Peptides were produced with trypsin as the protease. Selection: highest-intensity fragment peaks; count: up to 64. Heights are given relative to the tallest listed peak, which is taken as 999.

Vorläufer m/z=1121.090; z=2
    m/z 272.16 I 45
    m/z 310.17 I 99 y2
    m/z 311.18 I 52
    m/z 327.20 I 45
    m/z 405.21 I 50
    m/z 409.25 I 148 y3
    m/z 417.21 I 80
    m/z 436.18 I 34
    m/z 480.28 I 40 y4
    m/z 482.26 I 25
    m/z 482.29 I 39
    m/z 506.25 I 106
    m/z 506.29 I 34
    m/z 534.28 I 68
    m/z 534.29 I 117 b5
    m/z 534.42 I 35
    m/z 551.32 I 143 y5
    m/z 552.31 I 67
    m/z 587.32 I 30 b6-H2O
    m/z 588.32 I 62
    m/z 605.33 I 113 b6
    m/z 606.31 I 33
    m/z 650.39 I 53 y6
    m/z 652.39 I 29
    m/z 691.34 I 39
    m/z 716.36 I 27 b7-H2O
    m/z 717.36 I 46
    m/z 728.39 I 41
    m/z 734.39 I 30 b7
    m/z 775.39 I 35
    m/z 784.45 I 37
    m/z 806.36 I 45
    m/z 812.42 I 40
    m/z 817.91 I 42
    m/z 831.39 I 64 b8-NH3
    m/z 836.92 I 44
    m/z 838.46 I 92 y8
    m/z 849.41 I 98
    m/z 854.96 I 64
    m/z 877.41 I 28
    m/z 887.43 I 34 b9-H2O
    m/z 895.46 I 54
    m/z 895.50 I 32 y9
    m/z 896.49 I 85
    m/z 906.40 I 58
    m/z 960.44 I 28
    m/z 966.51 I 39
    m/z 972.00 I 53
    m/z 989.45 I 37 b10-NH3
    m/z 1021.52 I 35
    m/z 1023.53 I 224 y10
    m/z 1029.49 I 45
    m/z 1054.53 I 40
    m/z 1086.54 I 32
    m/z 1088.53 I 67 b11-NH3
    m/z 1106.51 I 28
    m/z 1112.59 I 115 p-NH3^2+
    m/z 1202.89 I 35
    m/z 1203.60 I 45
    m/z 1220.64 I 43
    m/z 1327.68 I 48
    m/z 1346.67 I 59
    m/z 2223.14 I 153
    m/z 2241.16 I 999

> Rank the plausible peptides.
VTVAYAENGTVLQGSTVAAVYK (prob. 0.99)

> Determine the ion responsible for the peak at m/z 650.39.
Identity of m/z 650.39: y6 - the last 6 residues (VAAVYK), charge 1+.

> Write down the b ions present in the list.
b5, b6 and b7.

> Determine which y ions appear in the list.
y2, y3, y4, y5, y6, y8, y9 and y10.